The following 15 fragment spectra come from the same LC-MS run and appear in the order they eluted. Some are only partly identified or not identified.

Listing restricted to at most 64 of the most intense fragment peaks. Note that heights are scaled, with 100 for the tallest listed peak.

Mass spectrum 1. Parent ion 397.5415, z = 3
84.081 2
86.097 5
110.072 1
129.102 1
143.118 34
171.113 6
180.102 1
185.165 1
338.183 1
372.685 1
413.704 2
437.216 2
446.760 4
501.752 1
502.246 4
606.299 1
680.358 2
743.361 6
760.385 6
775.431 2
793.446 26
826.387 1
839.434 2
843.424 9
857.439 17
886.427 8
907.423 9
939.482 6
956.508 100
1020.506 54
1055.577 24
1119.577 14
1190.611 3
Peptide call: none found
Neutral mass: 1189.603 Da

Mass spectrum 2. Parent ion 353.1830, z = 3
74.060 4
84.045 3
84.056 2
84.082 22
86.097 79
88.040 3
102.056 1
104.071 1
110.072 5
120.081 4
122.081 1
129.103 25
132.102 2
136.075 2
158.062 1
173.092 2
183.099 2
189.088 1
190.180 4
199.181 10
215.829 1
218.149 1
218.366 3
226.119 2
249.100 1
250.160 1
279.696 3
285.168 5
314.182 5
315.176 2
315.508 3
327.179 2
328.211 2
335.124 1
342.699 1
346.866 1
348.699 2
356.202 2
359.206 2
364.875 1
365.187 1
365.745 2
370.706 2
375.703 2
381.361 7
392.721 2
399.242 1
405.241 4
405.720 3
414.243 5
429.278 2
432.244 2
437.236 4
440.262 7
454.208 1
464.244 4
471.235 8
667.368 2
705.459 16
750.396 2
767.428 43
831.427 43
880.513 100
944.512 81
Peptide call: unassigned
Neutral mass: 1056.527 Da

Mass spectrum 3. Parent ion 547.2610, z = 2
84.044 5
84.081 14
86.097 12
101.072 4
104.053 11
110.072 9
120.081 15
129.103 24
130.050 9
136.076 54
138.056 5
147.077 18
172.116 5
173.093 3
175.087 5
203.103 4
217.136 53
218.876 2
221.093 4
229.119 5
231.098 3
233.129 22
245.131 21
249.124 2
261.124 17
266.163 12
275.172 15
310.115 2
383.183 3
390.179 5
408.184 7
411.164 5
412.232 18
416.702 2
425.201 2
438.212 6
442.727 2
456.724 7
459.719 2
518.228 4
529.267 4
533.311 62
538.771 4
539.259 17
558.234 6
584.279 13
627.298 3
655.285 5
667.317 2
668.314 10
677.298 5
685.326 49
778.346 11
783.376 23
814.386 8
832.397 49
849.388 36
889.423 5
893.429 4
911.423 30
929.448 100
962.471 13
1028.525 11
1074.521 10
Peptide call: MLATDRSHY (moderate, 75%)
Neutral mass: 1092.507 Da
Fragment matches: 677.30 = y5, 778.35 = y6, 849.39 = y7, 425.20 = y7++, 962.47 = y8, 245.13 = b2, 456.72 = b8++, 217.14 = a2, 86.10 = imm L/I, 104.05 = imm M, 110.07 = imm H, 136.08 = imm Y
Probably mixed in: YPFTGDHKQ (2+, m/z 546.76): 147.08 = y1, 261.12 = b2, 275.17 = y2, 412.23 = y3, 584.28 = y5, 685.33 = y6, 832.40 = y7, 929.45 = y8

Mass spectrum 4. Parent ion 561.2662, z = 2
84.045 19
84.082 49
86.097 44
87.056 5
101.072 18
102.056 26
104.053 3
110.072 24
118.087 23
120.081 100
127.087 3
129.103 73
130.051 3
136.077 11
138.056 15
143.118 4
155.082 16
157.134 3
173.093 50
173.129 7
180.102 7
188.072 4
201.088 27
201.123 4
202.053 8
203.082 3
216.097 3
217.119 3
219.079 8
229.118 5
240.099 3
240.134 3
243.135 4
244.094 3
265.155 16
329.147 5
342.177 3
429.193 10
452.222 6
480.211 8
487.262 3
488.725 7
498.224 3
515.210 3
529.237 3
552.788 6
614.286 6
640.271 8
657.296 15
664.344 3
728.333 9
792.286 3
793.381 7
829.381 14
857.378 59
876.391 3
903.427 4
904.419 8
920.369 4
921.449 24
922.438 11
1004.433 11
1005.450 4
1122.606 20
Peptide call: AEQERNEFV (very high, 99%)
Neutral mass: 1120.518 Da
Fragment matches: 118.09 = y1, 265.16 = y2, 664.34 = y5, 793.38 = y6, 921.45 = y7, 201.09 = b2, 329.15 = b3, 614.29 = b5, 728.33 = b6, 857.38 = b7, 429.19 = b7++, 903.43 = y7-H2O, 904.42 = y7-NH3, 452.22 = y7-H2O++, 173.09 = a2, 829.38 = a7, 216.10 = int. NE-CO, 244.09 = int. NE, 529.24 = int. ERNE, 84.05 = imm E-H2O, 87.06 = imm N, 101.07 = imm Q, 102.06 = imm E, 120.08 = imm F

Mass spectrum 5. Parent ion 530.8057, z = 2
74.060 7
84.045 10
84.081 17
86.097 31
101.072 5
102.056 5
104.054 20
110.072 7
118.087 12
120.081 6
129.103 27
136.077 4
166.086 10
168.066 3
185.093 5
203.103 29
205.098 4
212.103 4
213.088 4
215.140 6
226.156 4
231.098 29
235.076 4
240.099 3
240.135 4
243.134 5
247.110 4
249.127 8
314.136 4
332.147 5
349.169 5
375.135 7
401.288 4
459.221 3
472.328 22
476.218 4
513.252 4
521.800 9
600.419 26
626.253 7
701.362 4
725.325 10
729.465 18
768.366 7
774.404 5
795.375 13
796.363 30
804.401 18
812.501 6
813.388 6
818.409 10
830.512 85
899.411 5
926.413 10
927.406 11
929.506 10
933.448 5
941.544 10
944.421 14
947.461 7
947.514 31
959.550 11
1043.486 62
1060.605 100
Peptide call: TETEKALRL (very high, 99%)
Neutral mass: 1059.597 Da
Fragment matches: 401.29 = y3, 472.33 = y4, 600.42 = y5, 729.47 = y6, 830.51 = y7, 959.55 = y8, 231.10 = b2, 332.15 = b3, 929.51 = b8, 812.50 = y7-H2O, 941.54 = y8-H2O, 213.09 = b2-H2O, 314.14 = b3-H2O, 74.06 = a1, 203.10 = a2, 521.80 = precursor-H2O++, 1060.61 = precursor, 84.05 = imm E-H2O, 84.08 = imm K-NH3, 86.10 = imm L/I, 102.06 = imm E

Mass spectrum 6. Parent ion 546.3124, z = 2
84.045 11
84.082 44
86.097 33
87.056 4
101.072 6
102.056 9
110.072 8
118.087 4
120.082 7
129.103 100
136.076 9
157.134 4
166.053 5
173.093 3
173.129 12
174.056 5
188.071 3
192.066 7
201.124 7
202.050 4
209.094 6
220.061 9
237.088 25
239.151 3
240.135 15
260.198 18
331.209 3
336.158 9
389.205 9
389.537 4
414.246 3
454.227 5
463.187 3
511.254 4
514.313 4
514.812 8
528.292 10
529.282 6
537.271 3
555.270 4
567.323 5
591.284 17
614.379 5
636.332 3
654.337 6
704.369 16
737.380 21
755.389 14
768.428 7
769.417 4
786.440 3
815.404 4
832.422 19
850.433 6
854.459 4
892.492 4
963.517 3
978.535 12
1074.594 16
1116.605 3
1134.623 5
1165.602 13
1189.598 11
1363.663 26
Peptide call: KLM(ox)SDLQKL (very high, 99%)
Neutral mass: 1090.610 Da
Fragment matches: 260.20 = y2, 850.43 = y7, 963.52 = y8, 591.28 = b5, 704.37 = b6, 832.42 = b7, 786.44 = y7-CH4SO, 768.43 = b7-CH4SO, 815.40 = b7-NH3, 514.31 = precursor-CH4SO++, 84.05 = imm Q-NH3, 84.08 = imm K-NH3, 86.10 = imm L/I, 101.07 = imm Q

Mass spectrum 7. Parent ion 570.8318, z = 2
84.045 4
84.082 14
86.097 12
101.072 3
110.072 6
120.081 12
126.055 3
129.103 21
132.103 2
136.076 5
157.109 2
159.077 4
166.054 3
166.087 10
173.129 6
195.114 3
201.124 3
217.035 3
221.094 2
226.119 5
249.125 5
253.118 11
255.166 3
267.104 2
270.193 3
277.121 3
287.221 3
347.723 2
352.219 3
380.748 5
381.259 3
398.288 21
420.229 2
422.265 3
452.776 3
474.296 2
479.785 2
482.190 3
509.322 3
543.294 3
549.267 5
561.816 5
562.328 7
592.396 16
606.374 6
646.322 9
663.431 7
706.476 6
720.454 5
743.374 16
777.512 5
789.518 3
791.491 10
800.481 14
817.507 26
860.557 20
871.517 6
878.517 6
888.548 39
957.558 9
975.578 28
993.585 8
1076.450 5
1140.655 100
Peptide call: RLKPPPQASF (very high, 99%)
Neutral mass: 1139.649 Da
Fragment matches: 166.09 = y1, 253.12 = y2, 549.27 = y5, 646.32 = y6, 743.37 = y7, 270.19 = b2, 398.29 = b3, 592.40 = b5, 817.51 = b7, 888.55 = b8, 975.58 = b9, 381.26 = b3-NH3, 800.48 = b7-NH3, 871.52 = b8-NH3, 957.56 = b9-H2O, 789.52 = a7, 1140.66 = precursor, 159.08 = int. AS, 195.11 = int. PP, 226.12 = int. PQ, 420.23 = int. PPPQ, 84.05 = imm Q-NH3, 84.08 = imm K-NH3, 86.10 = imm L/I, 101.07 = imm Q, 120.08 = imm F

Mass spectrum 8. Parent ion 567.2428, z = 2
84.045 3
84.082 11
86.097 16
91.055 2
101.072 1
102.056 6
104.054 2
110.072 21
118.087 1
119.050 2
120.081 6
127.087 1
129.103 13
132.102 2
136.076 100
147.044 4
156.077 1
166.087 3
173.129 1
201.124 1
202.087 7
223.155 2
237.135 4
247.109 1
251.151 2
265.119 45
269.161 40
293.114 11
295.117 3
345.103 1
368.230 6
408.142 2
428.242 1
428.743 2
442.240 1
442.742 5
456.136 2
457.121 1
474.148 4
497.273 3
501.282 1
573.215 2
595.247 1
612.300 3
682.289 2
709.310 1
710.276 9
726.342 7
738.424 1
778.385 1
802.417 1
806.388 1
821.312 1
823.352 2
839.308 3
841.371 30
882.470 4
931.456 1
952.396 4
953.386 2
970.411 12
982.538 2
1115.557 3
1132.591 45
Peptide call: YEDNDEVHI (very high, 99%)
Neutral mass: 1132.471 Da
Fragment matches: 132.10 = y1, 269.16 = y2, 368.23 = y3, 497.27 = y4, 612.30 = y5, 726.34 = y6, 841.37 = y7, 970.41 = y8, 293.11 = b2, 408.14 = b3, 251.15 = y2-H2O, 709.31 = y6-NH3, 823.35 = y7-H2O, 952.40 = y8-H2O, 953.39 = y8-NH3, 265.12 = a2, 237.14 = int. VH, 345.10 = int. DND, 474.15 = int. EDND, 84.05 = imm E-H2O, 86.10 = imm L/I, 102.06 = imm E, 110.07 = imm H, 136.08 = imm Y

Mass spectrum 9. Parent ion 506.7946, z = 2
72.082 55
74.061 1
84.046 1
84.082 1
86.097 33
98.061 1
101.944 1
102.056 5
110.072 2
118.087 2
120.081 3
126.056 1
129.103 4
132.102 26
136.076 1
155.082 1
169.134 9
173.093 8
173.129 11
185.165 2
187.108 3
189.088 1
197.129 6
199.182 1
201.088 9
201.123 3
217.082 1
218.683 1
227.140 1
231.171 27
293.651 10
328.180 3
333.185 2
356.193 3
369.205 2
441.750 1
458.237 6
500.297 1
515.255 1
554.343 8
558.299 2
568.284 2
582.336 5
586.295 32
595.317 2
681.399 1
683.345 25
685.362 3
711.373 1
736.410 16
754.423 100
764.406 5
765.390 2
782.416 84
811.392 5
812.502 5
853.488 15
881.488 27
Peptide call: AETRQPVVI (very high, 99%)
Neutral mass: 1011.575 Da
Fragment matches: 132.10 = y1, 231.17 = y2, 812.50 = y7, 201.09 = b2, 458.24 = b4, 586.30 = b5, 293.65 = b5++, 683.35 = b6, 782.42 = b7, 881.49 = b8, 568.28 = b5-H2O, 764.41 = b7-H2O, 765.39 = b7-NH3, 173.09 = a2, 558.30 = a5, 754.42 = a7, 853.49 = a8, 169.13 = int. PV-CO, 197.13 = int. PV, 515.26 = int. ETRQ, 72.08 = imm V, 74.06 = imm T, 84.05 = imm E-H2O, 86.10 = imm L/I, 102.06 = imm E

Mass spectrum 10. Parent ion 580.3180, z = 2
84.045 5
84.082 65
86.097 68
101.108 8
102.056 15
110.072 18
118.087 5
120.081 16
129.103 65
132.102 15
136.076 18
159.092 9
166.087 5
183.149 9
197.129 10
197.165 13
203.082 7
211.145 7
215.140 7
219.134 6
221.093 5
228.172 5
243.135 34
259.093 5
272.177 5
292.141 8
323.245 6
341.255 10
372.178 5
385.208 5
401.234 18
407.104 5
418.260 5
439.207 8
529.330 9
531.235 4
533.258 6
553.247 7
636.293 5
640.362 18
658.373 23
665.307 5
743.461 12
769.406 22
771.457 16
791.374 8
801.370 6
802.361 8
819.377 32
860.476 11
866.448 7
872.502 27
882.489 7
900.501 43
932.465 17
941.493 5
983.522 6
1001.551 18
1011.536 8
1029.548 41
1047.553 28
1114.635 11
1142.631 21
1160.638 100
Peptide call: KVLPGHFNTF (high, 90%)
Neutral mass: 1158.621 Da
Fragment matches: 166.09 = y1, 665.31 = y5, 819.38 = y7, 932.47 = y8, 228.17 = b2, 341.26 = b3, 801.37 = y7-H2O, 802.36 = y7-NH3, 211.15 = b2-NH3, 323.25 = b3-H2O, 101.11 = a1, 292.14 = int. PGH, 439.21 = int. PGHF, 84.08 = imm K-NH3, 86.10 = imm L/I, 110.07 = imm H, 120.08 = imm F

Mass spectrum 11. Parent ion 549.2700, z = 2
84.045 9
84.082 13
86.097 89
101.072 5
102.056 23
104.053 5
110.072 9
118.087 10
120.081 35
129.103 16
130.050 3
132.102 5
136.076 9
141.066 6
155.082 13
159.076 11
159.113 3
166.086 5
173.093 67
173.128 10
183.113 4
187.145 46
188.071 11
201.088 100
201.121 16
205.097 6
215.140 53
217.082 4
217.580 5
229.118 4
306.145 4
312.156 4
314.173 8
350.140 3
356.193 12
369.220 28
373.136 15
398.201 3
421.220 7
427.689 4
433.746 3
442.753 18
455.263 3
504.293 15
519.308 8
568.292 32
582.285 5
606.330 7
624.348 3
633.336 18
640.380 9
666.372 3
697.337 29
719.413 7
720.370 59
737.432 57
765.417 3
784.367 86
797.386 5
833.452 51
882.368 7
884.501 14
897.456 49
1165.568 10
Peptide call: AELSEFRM(ox)V (very high, 99%)
Neutral mass: 1096.525 Da
Fragment matches: 118.09 = y1, 421.22 = y3, 568.29 = y4, 697.34 = y5, 784.37 = y6, 897.46 = y7, 201.09 = b2, 314.17 = b3, 504.29 = y4-CH4SO, 633.34 = y5-CH4SO, 720.37 = y6-CH4SO, 833.45 = y7-CH4SO, 173.09 = a2, 217.08 = int. SE, 84.05 = imm E-H2O, 86.10 = imm L/I, 102.06 = imm E, 104.05 = imm M, 120.08 = imm F

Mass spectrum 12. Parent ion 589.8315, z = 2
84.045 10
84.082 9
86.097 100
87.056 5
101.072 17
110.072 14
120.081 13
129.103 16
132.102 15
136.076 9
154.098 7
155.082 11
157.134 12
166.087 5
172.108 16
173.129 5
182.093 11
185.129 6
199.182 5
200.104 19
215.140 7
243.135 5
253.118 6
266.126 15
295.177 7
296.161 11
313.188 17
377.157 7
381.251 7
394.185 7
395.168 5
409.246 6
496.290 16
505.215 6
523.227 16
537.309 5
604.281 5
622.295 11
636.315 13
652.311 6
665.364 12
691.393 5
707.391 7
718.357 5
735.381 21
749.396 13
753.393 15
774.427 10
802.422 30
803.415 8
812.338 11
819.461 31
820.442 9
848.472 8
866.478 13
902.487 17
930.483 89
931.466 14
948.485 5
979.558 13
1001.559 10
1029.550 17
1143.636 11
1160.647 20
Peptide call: QALLEQHQVL (very high, 99%)
Neutral mass: 1177.648 Da
Fragment matches: 132.10 = y1, 496.29 = y4, 753.39 = y6, 866.48 = y7, 979.56 = y8, 200.10 = b2, 313.19 = b3, 820.44 = b7, 948.49 = b8, 735.38 = y6-H2O, 848.47 = y7-H2O, 182.09 = b2-H2O, 295.18 = b3-H2O, 296.16 = b3-NH3, 409.25 = b4-NH3, 537.31 = b5-H2O, 665.36 = b6-H2O, 802.42 = b7-H2O, 803.42 = b7-NH3, 930.48 = b8-H2O, 931.47 = b8-NH3, 1029.55 = b9-H2O, 101.07 = a1, 172.11 = a2, 157.13 = int. AL-CO, 185.13 = int. AL, 215.14 = int. LE-CO, 243.14 = int. LE, 266.13 = int. QH, 377.16 = int. EQH-H2O, 394.19 = int. QHQ, 395.17 = int. EQH, 523.23 = int. EQHQ, 84.05 = imm E-H2O, 86.10 = imm L/I, 110.07 = imm H

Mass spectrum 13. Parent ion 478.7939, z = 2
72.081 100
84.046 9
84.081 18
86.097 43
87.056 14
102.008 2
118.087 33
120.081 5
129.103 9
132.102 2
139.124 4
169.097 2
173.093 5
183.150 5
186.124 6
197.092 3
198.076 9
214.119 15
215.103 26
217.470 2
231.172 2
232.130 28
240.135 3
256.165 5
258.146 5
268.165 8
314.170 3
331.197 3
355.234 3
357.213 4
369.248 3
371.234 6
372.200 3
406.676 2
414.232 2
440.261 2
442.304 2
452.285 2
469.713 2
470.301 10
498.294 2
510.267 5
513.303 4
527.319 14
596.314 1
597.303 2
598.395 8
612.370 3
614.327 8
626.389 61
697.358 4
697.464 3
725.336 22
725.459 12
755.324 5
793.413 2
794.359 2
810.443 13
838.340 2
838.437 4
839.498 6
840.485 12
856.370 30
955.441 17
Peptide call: KEIVGVVNV (very high, 99%)
Neutral mass: 955.573 Da
Fragment matches: 118.09 = y1, 232.13 = y2, 331.20 = y3, 258.15 = b2, 371.23 = b3, 470.30 = b4, 527.32 = b5, 626.39 = b6, 725.46 = b7, 839.50 = b8, 214.12 = y2-H2O, 215.10 = y2-NH3, 314.17 = y3-NH3, 240.14 = b2-H2O, 452.29 = b4-H2O, 442.30 = a4, 598.40 = a6, 697.46 = a7, 256.17 = int. VGV, 355.23 = int. VGVV, 369.25 = int. IVGV, 72.08 = imm V, 84.05 = imm E-H2O, 84.08 = imm K-NH3, 86.10 = imm L/I, 87.06 = imm N

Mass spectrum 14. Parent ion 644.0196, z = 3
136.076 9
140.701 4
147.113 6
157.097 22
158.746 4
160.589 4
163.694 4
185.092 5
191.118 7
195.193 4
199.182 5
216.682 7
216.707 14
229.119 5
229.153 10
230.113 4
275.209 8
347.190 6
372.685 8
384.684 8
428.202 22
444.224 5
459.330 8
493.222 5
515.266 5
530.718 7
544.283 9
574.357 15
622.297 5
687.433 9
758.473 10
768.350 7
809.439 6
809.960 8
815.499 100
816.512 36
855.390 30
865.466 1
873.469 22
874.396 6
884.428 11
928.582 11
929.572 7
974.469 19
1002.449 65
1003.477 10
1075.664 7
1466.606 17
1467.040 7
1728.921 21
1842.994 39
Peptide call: SPQEREQFLGALDLAKK (very high, 99%)
Neutral mass: 1929.037 Da
Fragment matches: 147.11 = y1, 275.21 = y2, 459.33 = y4, 574.36 = y5, 687.43 = y6, 758.47 = y7, 815.50 = y8, 928.58 = y9, 1075.66 = y10, 809.44 = y14++, 873.47 = y15++, 1842.99 = y16, 185.09 = b2, 855.39 = b7, 428.20 = b7++, 1002.45 = b8, 622.30 = b11++, 1728.92 = y15-NH3, 493.22 = b8-NH3++, 157.10 = a2, 974.47 = a8, 229.12 = int. LD

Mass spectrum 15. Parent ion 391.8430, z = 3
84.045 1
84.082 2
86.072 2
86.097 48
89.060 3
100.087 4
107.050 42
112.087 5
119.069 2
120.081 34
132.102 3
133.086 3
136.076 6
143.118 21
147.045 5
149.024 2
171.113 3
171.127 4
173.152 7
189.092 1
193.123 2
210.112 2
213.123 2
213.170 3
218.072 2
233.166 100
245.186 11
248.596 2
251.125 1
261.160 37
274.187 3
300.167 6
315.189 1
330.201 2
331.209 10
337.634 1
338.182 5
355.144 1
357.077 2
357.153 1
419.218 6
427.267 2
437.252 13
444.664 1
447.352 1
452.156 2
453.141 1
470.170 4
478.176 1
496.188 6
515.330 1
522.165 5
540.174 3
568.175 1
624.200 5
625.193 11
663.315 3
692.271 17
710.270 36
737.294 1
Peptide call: none found
Neutral mass: 1172.507 Da

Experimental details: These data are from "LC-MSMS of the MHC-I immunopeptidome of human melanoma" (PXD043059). Organism: Homo sapiens. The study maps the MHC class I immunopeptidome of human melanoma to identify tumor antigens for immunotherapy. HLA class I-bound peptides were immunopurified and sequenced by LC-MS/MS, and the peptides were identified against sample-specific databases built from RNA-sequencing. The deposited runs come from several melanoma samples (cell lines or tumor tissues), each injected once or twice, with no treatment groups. Sample details: extract: MHC class I immunoprecipitated peptides. Sample preparation did not include digestion with a protease. The data come from orbitrap.